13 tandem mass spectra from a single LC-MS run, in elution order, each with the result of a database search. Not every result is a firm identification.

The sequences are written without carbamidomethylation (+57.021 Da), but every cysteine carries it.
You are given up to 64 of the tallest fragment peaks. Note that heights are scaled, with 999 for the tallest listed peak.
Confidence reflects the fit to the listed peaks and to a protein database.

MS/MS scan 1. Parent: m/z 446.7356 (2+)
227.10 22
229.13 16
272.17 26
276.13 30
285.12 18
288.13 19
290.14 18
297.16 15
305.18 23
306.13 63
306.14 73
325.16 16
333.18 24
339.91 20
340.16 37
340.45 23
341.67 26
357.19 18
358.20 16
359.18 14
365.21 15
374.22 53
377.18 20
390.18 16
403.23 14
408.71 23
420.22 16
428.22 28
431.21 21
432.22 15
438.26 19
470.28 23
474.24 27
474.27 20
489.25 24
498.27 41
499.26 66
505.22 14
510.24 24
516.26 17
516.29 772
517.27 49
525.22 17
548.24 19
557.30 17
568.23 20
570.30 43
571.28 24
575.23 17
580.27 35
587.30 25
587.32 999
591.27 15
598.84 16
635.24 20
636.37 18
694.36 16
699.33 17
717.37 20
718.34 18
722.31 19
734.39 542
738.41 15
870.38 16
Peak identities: {"374.22": "y3 +QAR", "516.29": "y5 +AA", "587.32": "y6 +A", "734.39": "y7 +F", "306.14": "b3 +SAF", "377.18": "b4 +A", "229.13": "y2-NH3", "357.19": "y3-NH3", "428.22": "y4-NH3", "499.26": "y5-NH3", "570.30": "y6-NH3", "717.37": "y7-NH3", "288.13": "b3-H2O", "359.18": "b4-H2O"}
Candidates, best first:
1) SAFAAAQAR (99%)
Theoretical neutral mass: 891.4563 Da | Mass error: +0.4 ppm | Intensity explained: 71% | Protein match: Oligopeptide transporter (CCNA_02729, A0A0H3CBB6) | Residues the ladder does not order: S1-A2, Q7-R9

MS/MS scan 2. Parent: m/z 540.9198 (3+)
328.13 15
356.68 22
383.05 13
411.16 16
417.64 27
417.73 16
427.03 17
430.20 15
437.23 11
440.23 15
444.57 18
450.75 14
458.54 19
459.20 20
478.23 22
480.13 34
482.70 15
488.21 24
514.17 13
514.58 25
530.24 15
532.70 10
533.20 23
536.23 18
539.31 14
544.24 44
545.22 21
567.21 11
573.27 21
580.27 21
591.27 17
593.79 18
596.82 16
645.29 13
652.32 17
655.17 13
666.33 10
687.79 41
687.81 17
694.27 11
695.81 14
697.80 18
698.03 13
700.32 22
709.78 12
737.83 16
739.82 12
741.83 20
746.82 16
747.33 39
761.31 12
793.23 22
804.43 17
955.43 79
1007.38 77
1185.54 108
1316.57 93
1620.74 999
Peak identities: {"666.33": "y6", "591.27": "y10++", "955.43": "b8", "1185.54": "b10 +MV", "1316.57": "b11 +M", "737.83": "b13++ +TG", "700.32": "b12-H2O++", "1620.74": "parent"}
Candidates, best first:
1) ARPDRDEDMVMTGK (90%)
Theoretical neutral mass: 1619.7396 Da | Mass error: -1.2 ppm | Intensity explained: 58% | Protein match: Xanthine dehydrogenase large subunit (CCNA_02701, A0A0H3CAI4) | Residues the ladder does not order: A1-D4, R5-D8, M9-V10, T12-G13

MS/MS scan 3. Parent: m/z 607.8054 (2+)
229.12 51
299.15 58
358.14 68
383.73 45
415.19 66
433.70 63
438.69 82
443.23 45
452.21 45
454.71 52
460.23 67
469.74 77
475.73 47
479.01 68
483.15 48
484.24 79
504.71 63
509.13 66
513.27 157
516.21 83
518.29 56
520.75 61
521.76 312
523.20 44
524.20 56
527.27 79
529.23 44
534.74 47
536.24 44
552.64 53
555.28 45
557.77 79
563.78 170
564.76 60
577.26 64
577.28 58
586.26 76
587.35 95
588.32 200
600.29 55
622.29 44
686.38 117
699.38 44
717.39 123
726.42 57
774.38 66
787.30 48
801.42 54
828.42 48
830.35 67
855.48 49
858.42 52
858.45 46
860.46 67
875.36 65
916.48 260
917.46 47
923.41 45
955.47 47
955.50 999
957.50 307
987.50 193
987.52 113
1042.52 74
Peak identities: {"686.38": "y6", "801.42": "y7 +D", "858.45": "y8 +G", "955.50": "y9 +P", "1042.52": "y10 +S", "521.76": "y10++", "529.23": "b6", "469.74": "y9-NH3++", "563.78": "y11-NH3++", "923.41": "b10-H2O"}
Candidates, best first:
1) ATSPGDVAQNVR (90%)
Theoretical neutral mass: 1213.6051 Da | Mass error: -7.3 ppm | Intensity explained: 32% | Protein match: TonB-dependent receptor (CCNA_01869, A0A0H3C7M0) | Residues the ladder does not order: A1-T2, V7-R12

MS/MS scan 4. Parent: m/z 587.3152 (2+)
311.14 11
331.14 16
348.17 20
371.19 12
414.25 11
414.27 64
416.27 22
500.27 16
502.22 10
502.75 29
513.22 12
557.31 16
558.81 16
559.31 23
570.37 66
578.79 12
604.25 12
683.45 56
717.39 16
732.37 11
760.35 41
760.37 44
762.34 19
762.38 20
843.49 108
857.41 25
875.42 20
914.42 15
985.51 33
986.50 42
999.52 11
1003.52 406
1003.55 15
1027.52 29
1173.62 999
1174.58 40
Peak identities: {"414.27": "y4", "570.37": "y5 +R", "683.45": "y6 +L", "843.49": "y7 +C", "1003.52": "y8 +C", "558.81": "y9++ +I", "331.14": "b3 +GIC", "604.25": "b5 +CL", "760.37": "b6 +R", "857.41": "b7 +P", "914.42": "b8 +G", "1027.52": "b9 +I", "986.50": "y8-NH3", "999.52": "a9", "578.79": "parent-NH3++", "1173.62": "parent"}
Candidates, best first:
1) GICCLRPGIK (99%)
Theoretical neutral mass: 1172.6158 Da | Mass error: +0.0 ppm | Intensity explained: 83% | Protein match: Polyphosphate kinase (ppk1, A0A0H3C7E3) | Residues the ladder does not order: none

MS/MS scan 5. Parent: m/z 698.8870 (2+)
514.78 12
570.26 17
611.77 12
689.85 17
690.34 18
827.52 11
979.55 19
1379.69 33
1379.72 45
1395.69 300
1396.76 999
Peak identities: {"827.52": "y7", "570.26": "b5", "1396.76": "parent"}
Candidates, best first:
1) NRSPDLIAQVQR (60%)

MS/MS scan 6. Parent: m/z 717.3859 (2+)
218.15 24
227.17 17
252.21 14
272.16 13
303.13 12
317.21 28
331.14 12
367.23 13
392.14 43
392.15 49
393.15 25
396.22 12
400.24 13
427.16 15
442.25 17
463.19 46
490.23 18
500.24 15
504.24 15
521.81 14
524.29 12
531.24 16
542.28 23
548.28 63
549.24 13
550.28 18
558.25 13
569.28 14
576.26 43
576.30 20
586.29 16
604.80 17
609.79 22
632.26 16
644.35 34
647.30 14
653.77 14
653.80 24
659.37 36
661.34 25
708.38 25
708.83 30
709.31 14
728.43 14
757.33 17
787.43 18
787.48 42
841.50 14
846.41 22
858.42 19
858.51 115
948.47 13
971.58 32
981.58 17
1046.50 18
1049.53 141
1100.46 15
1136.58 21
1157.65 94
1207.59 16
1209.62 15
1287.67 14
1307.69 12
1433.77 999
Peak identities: {"218.15": "y2 +AK", "317.21": "y3 +V", "659.37": "y7", "787.48": "y8 +K", "858.51": "y9 +A", "971.58": "y10 +I", "521.81": "y11++ +A", "1157.65": "y12 +D", "392.14": "b3 +FED", "463.19": "b4 +A", "576.26": "b5 +I", "647.30": "b6 +A", "1046.50": "b10", "1287.67": "b13 +AVA", "558.25": "b5-H2O", "550.28": "b11-H2O++", "708.38": "parent-H2O++", "1433.77": "parent"}
Candidates, best first:
1) FEDAIAKGDVAVAK (99%)
Theoretical neutral mass: 1432.7562 Da | Mass error: +0.7 ppm | Intensity explained: 62% | Protein match: Small ribosomal subunit protein bS20 (rpsT, B8GWW4) | Residues the ladder does not order: F1-E2, G8-V10

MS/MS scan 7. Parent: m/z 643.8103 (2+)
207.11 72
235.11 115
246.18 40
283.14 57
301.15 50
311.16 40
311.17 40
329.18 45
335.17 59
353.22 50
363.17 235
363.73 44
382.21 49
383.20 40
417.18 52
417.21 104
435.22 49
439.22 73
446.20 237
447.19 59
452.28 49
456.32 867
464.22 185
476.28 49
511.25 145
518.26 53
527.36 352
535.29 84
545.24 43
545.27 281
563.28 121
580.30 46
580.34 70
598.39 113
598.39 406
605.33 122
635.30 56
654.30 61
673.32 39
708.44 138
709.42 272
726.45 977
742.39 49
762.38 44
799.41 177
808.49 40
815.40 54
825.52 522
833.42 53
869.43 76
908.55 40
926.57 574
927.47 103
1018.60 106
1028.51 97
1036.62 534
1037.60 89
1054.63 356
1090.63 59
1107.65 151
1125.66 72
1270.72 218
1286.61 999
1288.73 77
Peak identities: {"476.28": "y4", "605.33": "y5 +E", "742.39": "y6 +H", "799.41": "y7 +G", "927.47": "y9 +GA", "1028.51": "y10 +T", "417.18": "b4", "545.24": "b6 +AG", "635.30": "parent-NH3++", "1286.61": "parent"}
Candidates, best first:
1) (pyro)-QFTGAGHELTSR (90%)
Theoretical neutral mass: 1285.6051 Da | Mass error: +0.7 ppm | Intensity explained: 17% | Protein match: TonB-dependent receptor (CCNA_00858, A0A0H3C6P3) | Residues the ladder does not order: Q1-F2, L9-R12

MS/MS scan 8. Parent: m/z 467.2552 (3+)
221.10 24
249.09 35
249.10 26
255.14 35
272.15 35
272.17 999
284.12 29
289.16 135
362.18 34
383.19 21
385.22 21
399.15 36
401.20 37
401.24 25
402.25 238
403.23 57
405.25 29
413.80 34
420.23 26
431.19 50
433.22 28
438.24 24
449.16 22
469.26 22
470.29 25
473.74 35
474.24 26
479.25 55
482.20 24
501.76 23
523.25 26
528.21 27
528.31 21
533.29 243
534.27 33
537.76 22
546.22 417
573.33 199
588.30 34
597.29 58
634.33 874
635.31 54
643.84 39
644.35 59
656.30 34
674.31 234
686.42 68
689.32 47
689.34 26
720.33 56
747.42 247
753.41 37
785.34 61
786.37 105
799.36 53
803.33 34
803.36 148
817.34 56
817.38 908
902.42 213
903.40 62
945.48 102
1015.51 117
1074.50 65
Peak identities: {"272.17": "y2 +PR", "534.27": "y4 +FD", "720.33": "y6 +GE", "817.38": "y7 +P", "945.48": "y8 +K", "537.76": "y9++ +E", "643.84": "y11++ +LV", "284.12": "internal PGE", "431.19": "internal PGEF", "470.29": "internal LVEK", "546.22": "internal PGEFD"}
Candidates, best first:
1) LLVEKPGEFDPR (99%)
Theoretical neutral mass: 1398.7507 Da | Mass error: -5.0 ppm | Intensity explained: 38% | Protein match: Fructose-1,6-bisphosphate aldolase (CCNA_03360, A0A0H3CBD8) | Residues the ladder does not order: L2-V3, G7-E8, F9-D10, P11-R12

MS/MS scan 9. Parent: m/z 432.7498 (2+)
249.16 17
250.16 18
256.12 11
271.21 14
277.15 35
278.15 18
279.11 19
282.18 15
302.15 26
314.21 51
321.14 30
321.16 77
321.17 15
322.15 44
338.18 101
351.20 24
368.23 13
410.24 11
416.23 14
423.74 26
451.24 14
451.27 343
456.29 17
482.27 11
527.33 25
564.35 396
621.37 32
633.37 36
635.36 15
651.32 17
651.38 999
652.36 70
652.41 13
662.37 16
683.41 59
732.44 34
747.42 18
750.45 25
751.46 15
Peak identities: {"338.18": "y2 +YR", "451.27": "y3 +I", "564.35": "y4 +L", "651.38": "y5 +S", "750.45": "y6 +V", "321.16": "y2-NH3", "633.37": "y5-H2O", "732.44": "y6-H2O", "423.74": "parent-H2O++", "249.16": "internal IY-CO", "277.15": "internal IY", "314.21": "internal SLI"}
Candidates, best first:
1) GGVSLIYR (99%)
Theoretical neutral mass: 863.4865 Da | Mass error: -1.7 ppm | Intensity explained: 78% | Protein match: OAR protein (CCNA_00974, A0A0H3C6X0) | Residues the ladder does not order: Y7-R8

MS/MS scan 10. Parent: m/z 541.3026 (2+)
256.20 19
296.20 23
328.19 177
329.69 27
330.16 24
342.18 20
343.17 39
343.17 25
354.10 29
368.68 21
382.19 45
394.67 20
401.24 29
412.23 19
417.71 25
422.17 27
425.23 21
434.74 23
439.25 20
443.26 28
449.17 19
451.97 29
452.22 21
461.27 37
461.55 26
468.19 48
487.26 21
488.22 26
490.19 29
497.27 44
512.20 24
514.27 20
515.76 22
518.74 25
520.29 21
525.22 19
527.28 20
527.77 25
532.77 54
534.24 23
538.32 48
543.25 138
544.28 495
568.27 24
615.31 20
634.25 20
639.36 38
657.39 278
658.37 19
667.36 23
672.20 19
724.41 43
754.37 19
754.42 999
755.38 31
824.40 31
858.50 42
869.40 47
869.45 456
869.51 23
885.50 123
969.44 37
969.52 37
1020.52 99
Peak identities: {"487.26": "y5", "544.28": "y6 +G", "754.42": "y8 +PL", "869.45": "y9 +D", "328.19": "b3 +IVD", "425.23": "b4 +P", "538.32": "b5 +L", "342.18": "y3-NH3", "412.23": "y4-H2O", "639.36": "y7-H2O"}
Candidates, best first:
1) IVDPLGGAPSR (99%)
Theoretical neutral mass: 1080.5928 Da | Mass error: -1.9 ppm | Intensity explained: 53% | Protein match: Cytochrome c oxidase assembly protein CtaG (ctaG, A0A0H3CBS6) | Residues the ladder does not order: I1-V2, G7-R11

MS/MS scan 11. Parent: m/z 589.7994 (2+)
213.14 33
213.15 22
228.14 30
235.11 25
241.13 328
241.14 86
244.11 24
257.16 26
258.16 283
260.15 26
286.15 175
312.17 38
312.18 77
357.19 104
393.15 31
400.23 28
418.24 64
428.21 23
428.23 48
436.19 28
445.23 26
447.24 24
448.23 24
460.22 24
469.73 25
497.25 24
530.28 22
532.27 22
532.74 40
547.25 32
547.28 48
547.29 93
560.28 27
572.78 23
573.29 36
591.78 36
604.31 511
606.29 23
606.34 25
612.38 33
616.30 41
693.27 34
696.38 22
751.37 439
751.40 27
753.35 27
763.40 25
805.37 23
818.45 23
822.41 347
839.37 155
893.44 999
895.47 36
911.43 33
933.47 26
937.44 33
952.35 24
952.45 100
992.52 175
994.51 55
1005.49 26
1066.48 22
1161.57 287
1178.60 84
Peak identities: {"418.24": "y4", "547.28": "y5 +E", "604.31": "y6 +G", "751.37": "y7 +F", "822.41": "y8 +A", "893.44": "y9 +A", "992.52": "y10 +V", "286.15": "b2 +WV", "357.19": "b3 +A", "428.23": "b4 +A", "400.23": "y4-H2O", "258.16": "a2", "1178.60": "parent"}
Candidates, best first:
1) WVAAFGEATAR (99%)
Theoretical neutral mass: 1177.5880 Da | Mass error: -3.2 ppm | Intensity explained: 58% | Protein match: 16S rRNA m5C methyltransferase RsmB (rsmB, A0A0H3C582) | Residues the ladder does not order: A8-R11

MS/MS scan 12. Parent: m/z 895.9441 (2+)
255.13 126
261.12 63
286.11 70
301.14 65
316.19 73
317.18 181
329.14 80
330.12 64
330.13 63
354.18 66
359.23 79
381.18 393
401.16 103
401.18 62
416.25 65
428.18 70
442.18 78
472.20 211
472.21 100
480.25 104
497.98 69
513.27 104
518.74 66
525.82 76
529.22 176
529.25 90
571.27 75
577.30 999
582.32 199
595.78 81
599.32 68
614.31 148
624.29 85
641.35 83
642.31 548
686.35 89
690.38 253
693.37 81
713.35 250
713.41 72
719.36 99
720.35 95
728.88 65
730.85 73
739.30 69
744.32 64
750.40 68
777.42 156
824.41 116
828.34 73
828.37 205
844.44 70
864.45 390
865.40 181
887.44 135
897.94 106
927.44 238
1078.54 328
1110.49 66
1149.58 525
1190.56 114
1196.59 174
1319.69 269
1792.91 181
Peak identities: {"381.18": "y3 +SM(ox)K", "480.25": "y4 +V", "577.30": "y5 +P", "690.38": "y6 +L", "777.42": "y7 +S", "864.45": "y8 +S", "1078.54": "y10 +DV", "1149.58": "y11 +A", "1319.69": "y13 +GL", "401.16": "b4", "472.21": "b5 +A", "529.22": "b6 +G", "642.31": "b7 +L", "713.35": "b8 +A", "828.37": "b9 +D", "927.44": "b10 +V", "317.18": "y3-CH4SO", "1196.59": "b13-H2O", "614.31": "a7", "887.44": "parent-NH3++"}
Candidates, best first:
1) AAEEAGLADVSSLPVSM(ox)K (99%)
Theoretical neutral mass: 1789.8768 Da | Mass error: -1.7 ppm | Intensity explained: 59% | Protein match: Aconitate hydratase (acnA, A0A0H3CE29) | Residues the ladder does not order: A1-E4, S16-K18

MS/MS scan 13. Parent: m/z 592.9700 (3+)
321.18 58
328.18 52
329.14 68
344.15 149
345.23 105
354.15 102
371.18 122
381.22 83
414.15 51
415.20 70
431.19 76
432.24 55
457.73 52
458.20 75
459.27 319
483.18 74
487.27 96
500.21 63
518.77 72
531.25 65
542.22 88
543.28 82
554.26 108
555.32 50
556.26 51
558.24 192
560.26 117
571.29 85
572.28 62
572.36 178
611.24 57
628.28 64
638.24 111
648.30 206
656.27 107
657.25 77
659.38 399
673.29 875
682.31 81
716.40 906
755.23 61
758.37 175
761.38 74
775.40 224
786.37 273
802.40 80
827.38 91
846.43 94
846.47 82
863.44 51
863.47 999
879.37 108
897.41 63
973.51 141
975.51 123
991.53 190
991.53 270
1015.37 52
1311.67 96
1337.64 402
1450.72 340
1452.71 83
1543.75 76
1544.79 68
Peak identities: {"345.23": "y3 +IGR", "459.27": "y4 +N", "572.36": "y5 +L", "659.38": "y6 +S", "716.40": "y7 +G", "863.47": "y8 +F", "432.24": "y8++", "991.53": "y9 +Q", "431.19": "b4", "673.29": "b6 +QN", "786.37": "b7 +I", "555.32": "y5-NH3", "973.51": "y9-H2O", "487.27": "y9-H2O++", "1544.79": "y14-NH3", "414.15": "b4-NH3", "542.22": "b5-NH3", "656.27": "b6-NH3", "897.41": "b8-NH3", "344.15": "internal QSQ", "458.20": "internal SQQN"}
Candidates, best first:
1) SQSQQNIQFGSLNIGR (99%)
Theoretical neutral mass: 1775.8915 Da | Mass error: -1.8 ppm | Intensity explained: 54% | Protein match: TonB dependent receptor (CCNA_03615, A0A0H3CDK2) | Residues the ladder does not order: S1-Q4, Q5-N6, I14-R16

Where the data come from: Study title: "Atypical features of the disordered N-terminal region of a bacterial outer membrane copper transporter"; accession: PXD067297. The biological source of the sample is Caulobacter vibrioides NA1000. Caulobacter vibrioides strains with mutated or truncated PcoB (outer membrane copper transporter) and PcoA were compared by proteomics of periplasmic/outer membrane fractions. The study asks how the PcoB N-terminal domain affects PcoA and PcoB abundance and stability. Protease used: trypsin. Measured on timsTOF Pro.